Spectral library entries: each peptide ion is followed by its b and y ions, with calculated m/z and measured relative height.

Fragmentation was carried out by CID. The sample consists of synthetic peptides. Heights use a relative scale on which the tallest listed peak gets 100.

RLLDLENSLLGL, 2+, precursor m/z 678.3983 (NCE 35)
{"mz": 302.207, "int": 12} <y3+> / {"mz": 383.277, "int": 3} <b3+> / {"mz": 415.292, "int": 2} <y4+> / {"mz": 471.256, "int": 9} <b8++> / {"mz": 498.303, "int": 4} <b4+>
{"mz": 502.324, "int": 2} <y5+> / {"mz": 527.798, "int": 45} <b9++> / {"mz": 584.340, "int": 100} <b10++> / {"mz": 611.388, "int": 7} <b5+> / {"mz": 612.851, "int": 44} <b11++>
{"mz": 616.366, "int": 5} <y6+> / {"mz": 740.430, "int": 8} <b6+> / {"mz": 745.409, "int": 3} <y7+> / {"mz": 854.473, "int": 6} <b7+> / {"mz": 858.493, "int": 2} <y8+>
{"mz": 941.505, "int": 13} <b8+> / {"mz": 973.520, "int": 2} <y9+> / {"mz": 1054.589, "int": 57} <b9+> / {"mz": 1167.673, "int": 15} <b10+> / {"mz": 1224.695, "int": 4} <b11+>

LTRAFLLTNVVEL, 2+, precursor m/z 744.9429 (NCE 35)
{"mz": 261.145, "int": 7} <y2+> / {"mz": 360.213, "int": 10} <y3+> / {"mz": 371.240, "int": 3} <b3+> / {"mz": 442.277, "int": 6} <b4+> / {"mz": 459.281, "int": 3} <y4+>
{"mz": 515.806, "int": 6} <b9++> / {"mz": 565.340, "int": 43} <b10++> / {"mz": 573.324, "int": 8} <y5+> / {"mz": 589.346, "int": 9} <b5+> / {"mz": 614.874, "int": 35} <b11++>
{"mz": 674.372, "int": 22} <y6+> / {"mz": 679.396, "int": 100} <b12++> / {"mz": 688.401, "int": 6} <y12++> / {"mz": 702.430, "int": 24} <b6+> / {"mz": 787.456, "int": 8} <y7+>
{"mz": 815.514, "int": 41} <b7+> / {"mz": 900.540, "int": 6} <y8+> / {"mz": 916.561, "int": 21} <b8+> / {"mz": 1030.604, "int": 10} <b9+> / {"mz": 1047.609, "int": 2} <y9+>
{"mz": 1118.646, "int": 2} <y10+> / {"mz": 1129.673, "int": 41} <b10+> / {"mz": 1228.741, "int": 66} <b11+>

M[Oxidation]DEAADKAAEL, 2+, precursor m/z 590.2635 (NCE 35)
{"mz": 261.145, "int": 6} <y2+> / {"mz": 263.070, "int": 7} <b2+> / {"mz": 332.182, "int": 2} <y3+> / {"mz": 392.112, "int": 11} <b3+> / {"mz": 403.219, "int": 2} <y4+>
{"mz": 424.676, "int": 3} <b8++> / {"mz": 459.232, "int": 2} <y9++> / {"mz": 460.195, "int": 6} <b9++> / {"mz": 463.149, "int": 11} <b4+> / {"mz": 516.746, "int": 2} <y10++>
{"mz": 524.716, "int": 100} <b10++> / {"mz": 531.314, "int": 6} <y5+> / {"mz": 534.186, "int": 9} <b5+> / {"mz": 646.341, "int": 11} <y6+> / {"mz": 649.213, "int": 14} <b6+>
{"mz": 717.378, "int": 14} <y7+> / {"mz": 777.308, "int": 6} <b7+> / {"mz": 788.415, "int": 16} <y8+> / {"mz": 848.345, "int": 9} <b8+> / {"mz": 917.457, "int": 6} <y9+>
{"mz": 919.383, "int": 37} <b9+> / {"mz": 1032.484, "int": 2} <y10+> / {"mz": 1048.425, "int": 11} <b10+>

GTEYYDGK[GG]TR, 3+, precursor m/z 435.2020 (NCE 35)
{"mz": 159.076, "int": 9} <b2+> / {"mz": 175.119, "int": 4} <y1+> / {"mz": 259.656, "int": 4} <y3++> / {"mz": 276.167, "int": 7} <y2+> / {"mz": 288.119, "int": 35} <b3+>
{"mz": 345.680, "int": 11} <y5++> / {"mz": 427.212, "int": 13} <y6++> / {"mz": 451.182, "int": 4} <b4+> / {"mz": 508.743, "int": 35} <y7++> / {"mz": 514.720, "int": 4} <b8++>
{"mz": 518.305, "int": 4} <y3+> / {"mz": 573.265, "int": 100} <y8++> / {"mz": 575.326, "int": 9} <y4+> / {"mz": 614.246, "int": 4} <b5+> / {"mz": 623.789, "int": 7} <y9++>
{"mz": 690.353, "int": 4} <y5+> / {"mz": 729.273, "int": 2} <b6+>

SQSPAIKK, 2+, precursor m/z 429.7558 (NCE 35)
{"mz": 147.113, "int": 16} <y1+> / {"mz": 216.098, "int": 40} <b2+> / {"mz": 275.208, "int": 8} <y2+> / {"mz": 303.130, "int": 12} <b3+> / {"mz": 386.240, "int": 8} <y7++>
{"mz": 400.183, "int": 4} <b4+> / {"mz": 556.382, "int": 60} <y5+> / {"mz": 584.304, "int": 20} <b6+> / {"mz": 643.414, "int": 100} <y6+>

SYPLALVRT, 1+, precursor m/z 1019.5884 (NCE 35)
{"mz": 348.155, "int": 3} <b3+> / {"mz": 375.235, "int": 2} <y3+> / {"mz": 461.239, "int": 3} <b4+> / {"mz": 488.319, "int": 4} <y4+> / {"mz": 532.277, "int": 12} <b5+>
{"mz": 559.356, "int": 6} <y5+> / {"mz": 645.361, "int": 13} <b6+> / {"mz": 672.440, "int": 2} <y6+> / {"mz": 744.429, "int": 11} <b7+> / {"mz": 769.493, "int": 18} <y7+>
{"mz": 900.530, "int": 100} <b8+> / {"mz": 932.556, "int": 3} <y8+>

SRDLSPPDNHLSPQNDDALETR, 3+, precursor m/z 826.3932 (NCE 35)
{"mz": 276.167, "int": 11} <y2+> / {"mz": 359.167, "int": 6} <b3+> / {"mz": 405.209, "int": 3} <y3+> / {"mz": 410.196, "int": 2} <y7++> / {"mz": 434.712, "int": 2} <b8++>
{"mz": 472.251, "int": 4} <b4+> / {"mz": 518.293, "int": 4} <y4+> / {"mz": 531.247, "int": 3} <y9++> / {"mz": 559.283, "int": 29} <b5+> / {"mz": 560.263, "int": 63} <b10++>
{"mz": 579.773, "int": 23} <y10++> / {"mz": 589.330, "int": 26} <y5+> / {"mz": 616.805, "int": 36} <b11++> / {"mz": 623.289, "int": 9} <y11++> / {"mz": 656.336, "int": 5} <b6+>
{"mz": 660.321, "int": 49} <b12++> / {"mz": 679.831, "int": 6} <y12++> / {"mz": 704.357, "int": 17} <y6+> / {"mz": 708.847, "int": 4} <b13++> / {"mz": 748.360, "int": 10} <y13++>
{"mz": 753.389, "int": 6} <b7+> / {"mz": 772.876, "int": 6} <b14++> / {"mz": 805.382, "int": 47} <y14++> / {"mz": 819.384, "int": 4} <y7+> / {"mz": 868.416, "int": 56} <b8+>
{"mz": 887.411, "int": 11} <b16++> / {"mz": 911.422, "int": 5} <y16++> / {"mz": 933.427, "int": 10} <y8+> / {"mz": 944.925, "int": 21} <b17++> / {"mz": 959.948, "int": 36} <y17++>
{"mz": 980.443, "int": 4} <b18++> / {"mz": 982.459, "int": 28} <b9+> / {"mz": 1003.464, "int": 5} <y18++> / {"mz": 1036.985, "int": 7} <b19++> / {"mz": 1060.006, "int": 2} <y19++>
{"mz": 1061.486, "int": 7} <y9+> / {"mz": 1101.506, "int": 34} <b20++> / {"mz": 1117.520, "int": 9} <y20++> / {"mz": 1119.518, "int": 13} <b10+> / {"mz": 1152.030, "int": 3} <b21++>
{"mz": 1158.539, "int": 100} <y10+> / {"mz": 1232.602, "int": 10} <b11+> / {"mz": 1245.571, "int": 74} <y11+> / {"mz": 1319.634, "int": 8} <b12+> / {"mz": 1358.655, "int": 14} <y12+>

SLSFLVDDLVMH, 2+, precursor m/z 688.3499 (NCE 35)
{"mz": 201.123, "int": 3} <b2+> / {"mz": 287.117, "int": 7} <y2+> / {"mz": 288.155, "int": 14} <b3+> / {"mz": 386.186, "int": 27} <y3+> / {"mz": 435.224, "int": 4} <b4+>
{"mz": 471.242, "int": 2} <y8++> / {"mz": 499.270, "int": 10} <y4+> / {"mz": 544.776, "int": 5} <y9++> / {"mz": 548.308, "int": 21} <b5+> / {"mz": 588.292, "int": 31} <y10++>
{"mz": 614.297, "int": 17} <y5+> / {"mz": 644.834, "int": 4} <y11++> / {"mz": 647.376, "int": 23} <b6+> / {"mz": 729.324, "int": 82} <y6+> / {"mz": 762.403, "int": 7} <b7+>
{"mz": 828.392, "int": 100} <y7+> / {"mz": 877.430, "int": 6} <b8+> / {"mz": 941.476, "int": 46} <y8+> / {"mz": 990.514, "int": 14} <b9+> / {"mz": 1088.544, "int": 17} <y9+>
{"mz": 1089.583, "int": 18} <b10+> / {"mz": 1175.577, "int": 34} <y10+> / {"mz": 1220.623, "int": 2} <b11+>

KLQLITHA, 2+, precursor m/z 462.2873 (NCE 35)
{"mz": 227.114, "int": 34} <y2+> / {"mz": 242.186, "int": 24} <b2+> / {"mz": 277.668, "int": 4} <y5++> / {"mz": 328.162, "int": 52} <y3+> / {"mz": 341.698, "int": 4} <y6++>
{"mz": 349.234, "int": 2} <b6++> / {"mz": 370.245, "int": 10} <b3+> / {"mz": 398.240, "int": 4} <y7++> / {"mz": 417.763, "int": 100} <b7++> / {"mz": 441.246, "int": 34} <y4+>
{"mz": 483.329, "int": 12} <b4+> / {"mz": 554.330, "int": 48} <y5+> / {"mz": 596.413, "int": 46} <b5+> / {"mz": 682.388, "int": 58} <y6+> / {"mz": 697.461, "int": 60} <b6+>
{"mz": 795.472, "int": 90} <y7+>

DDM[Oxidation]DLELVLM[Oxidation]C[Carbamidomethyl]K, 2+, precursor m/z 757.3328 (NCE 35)
{"mz": 307.143, "int": 13} <y2+> / {"mz": 378.097, "int": 3} <b3+> / {"mz": 390.211, "int": 5} <y6++> / {"mz": 454.179, "int": 54} <y3+> / {"mz": 454.733, "int": 9} <y7++>
{"mz": 493.124, "int": 8} <b4+> / {"mz": 511.275, "int": 2} <y8++> / {"mz": 567.263, "int": 100} <y4+> / {"mz": 568.788, "int": 4} <y9++> / {"mz": 606.208, "int": 21} <b5+>
{"mz": 642.306, "int": 11} <y10++> / {"mz": 666.331, "int": 44} <y5+> / {"mz": 699.819, "int": 13} <y11++> / {"mz": 735.250, "int": 39} <b6+> / {"mz": 779.415, "int": 45} <y6+>
{"mz": 848.334, "int": 31} <b7+> / {"mz": 908.458, "int": 41} <y7+> / {"mz": 947.403, "int": 66} <b8+> / {"mz": 1021.542, "int": 45} <y8+> / {"mz": 1060.487, "int": 39} <b9+>
{"mz": 1136.569, "int": 8} <y9+> / {"mz": 1207.522, "int": 15} <b10+> / {"mz": 1367.553, "int": 4} <b11+>

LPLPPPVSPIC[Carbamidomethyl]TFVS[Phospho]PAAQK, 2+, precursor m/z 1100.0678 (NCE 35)
{"mz": 324.228, "int": 1} <b3+> / {"mz": 346.208, "int": 4} <y3+> / {"mz": 417.246, "int": 2} <y4+> / {"mz": 421.281, "int": 2} <b4+> / {"mz": 514.298, "int": 16} <y5+>
{"mz": 518.334, "int": 1} <b5+> / {"mz": 594.760, "int": 2} <y10++> / {"mz": 615.386, "int": 2} <b6+> / {"mz": 651.302, "int": 1} <y11++> / {"mz": 681.297, "int": 7} <y6+>
{"mz": 699.828, "int": 2} <y12++> / {"mz": 714.455, "int": 7} <b7+> / {"mz": 743.344, "int": 3} <y13++> / {"mz": 780.365, "int": 3} <y7+> / {"mz": 792.878, "int": 6} <y14++>
{"mz": 801.487, "int": 6} <b8+> / {"mz": 841.405, "int": 10} <y15++> / {"mz": 889.931, "int": 100} <y16++> / {"mz": 898.540, "int": 7} <b9+> / {"mz": 927.434, "int": 13} <y8+>
{"mz": 938.457, "int": 91} <y17++> / {"mz": 994.999, "int": 14} <y18++> / {"mz": 1011.624, "int": 6} <b10+> / {"mz": 1028.481, "int": 5} <y9+> / {"mz": 1043.526, "int": 8} <y19++>
{"mz": 1171.654, "int": 5} <b11+> / {"mz": 1188.512, "int": 3} <y10+> / {"mz": 1272.702, "int": 4} <b12+> / {"mz": 1301.596, "int": 4} <y11+> / {"mz": 1398.649, "int": 7} <y12+>
{"mz": 1419.771, "int": 3} <b13+> / {"mz": 1485.681, "int": 4} <y13+> / {"mz": 1518.839, "int": 5} <b14+> / {"mz": 1584.749, "int": 2} <y14+> / {"mz": 1681.802, "int": 3} <y15+>
{"mz": 1685.837, "int": 1} <b15+> / {"mz": 1778.855, "int": 7} <y16+> / {"mz": 1875.907, "int": 1} <y17+> / {"mz": 1924.964, "int": 1} <b18+>

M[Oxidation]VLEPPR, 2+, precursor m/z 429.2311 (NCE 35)
{"mz": 175.119, "int": 4} <y1+> / {"mz": 247.111, "int": 38} <b2+> / {"mz": 249.637, "int": 2} <y4++> / {"mz": 272.172, "int": 6} <y2+> / {"mz": 306.179, "int": 2} <y5++>
{"mz": 355.713, "int": 2} <y6++> / {"mz": 360.195, "int": 41} <b3+> / {"mz": 369.224, "int": 70} <y3+> / {"mz": 489.238, "int": 36} <b4+> / {"mz": 498.267, "int": 46} <y4+>
{"mz": 586.291, "int": 4} <b5+> / {"mz": 611.351, "int": 100} <y5+> / {"mz": 683.343, "int": 2} <b6+> / {"mz": 710.420, "int": 6} <y6+>

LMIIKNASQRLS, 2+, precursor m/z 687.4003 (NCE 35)
{"mz": 219.134, "int": 1} <y2+> / {"mz": 245.132, "int": 7} <b2+> / {"mz": 331.185, "int": 7} <y6++> / {"mz": 357.223, "int": 3} <b6++> / {"mz": 358.216, "int": 3} <b3+>
{"mz": 375.235, "int": 7} <y3+> / {"mz": 436.257, "int": 2} <b8++> / {"mz": 452.254, "int": 4} <y8++> / {"mz": 471.300, "int": 2} <b4+> / {"mz": 500.286, "int": 2} <b9++>
{"mz": 503.294, "int": 11} <y4+> / {"mz": 508.796, "int": 13} <y9++> / {"mz": 565.338, "int": 5} <y10++> / {"mz": 578.337, "int": 31} <b10++> / {"mz": 590.326, "int": 49} <y5+>
{"mz": 599.395, "int": 3} <b5+> / {"mz": 630.858, "int": 16} <y11++> / {"mz": 634.879, "int": 47} <b11++> / {"mz": 661.363, "int": 100} <y6+> / {"mz": 713.438, "int": 3} <b6+>
{"mz": 784.475, "int": 23} <b7+> / {"mz": 871.507, "int": 12} <b8+> / {"mz": 903.501, "int": 38} <y8+> / {"mz": 999.566, "int": 5} <b9+> / {"mz": 1016.585, "int": 11} <y9+>
{"mz": 1129.669, "int": 3} <y10+> / {"mz": 1155.667, "int": 6} <b10+>